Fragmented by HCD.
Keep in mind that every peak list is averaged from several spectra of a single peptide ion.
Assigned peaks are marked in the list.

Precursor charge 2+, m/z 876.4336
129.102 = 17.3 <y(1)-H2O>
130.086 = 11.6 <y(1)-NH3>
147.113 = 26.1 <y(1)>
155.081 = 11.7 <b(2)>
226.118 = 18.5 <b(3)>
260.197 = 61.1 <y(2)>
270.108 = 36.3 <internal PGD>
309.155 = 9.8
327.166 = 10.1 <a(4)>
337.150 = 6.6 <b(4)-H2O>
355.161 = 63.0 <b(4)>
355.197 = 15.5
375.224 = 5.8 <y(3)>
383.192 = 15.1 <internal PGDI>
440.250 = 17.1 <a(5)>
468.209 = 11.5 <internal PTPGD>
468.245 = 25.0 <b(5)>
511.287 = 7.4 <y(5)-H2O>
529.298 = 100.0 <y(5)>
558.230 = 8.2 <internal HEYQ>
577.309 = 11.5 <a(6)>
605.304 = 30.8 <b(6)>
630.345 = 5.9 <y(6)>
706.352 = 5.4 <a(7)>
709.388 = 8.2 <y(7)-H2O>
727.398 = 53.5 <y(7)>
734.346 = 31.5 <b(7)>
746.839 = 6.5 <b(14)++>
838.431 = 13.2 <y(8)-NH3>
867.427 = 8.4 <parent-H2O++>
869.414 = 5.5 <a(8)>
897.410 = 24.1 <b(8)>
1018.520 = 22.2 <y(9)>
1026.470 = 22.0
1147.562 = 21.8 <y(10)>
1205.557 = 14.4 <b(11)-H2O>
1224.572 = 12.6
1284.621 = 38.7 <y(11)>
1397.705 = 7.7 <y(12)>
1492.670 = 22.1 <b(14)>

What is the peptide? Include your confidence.
PGAEIHEYQPTPGDIK
Match confidence: firm, 99%

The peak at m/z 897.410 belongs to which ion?
The annotation at m/z 897.410 is b(8), which stands for the first 8 residues (PGAEIHEY), charge 1+.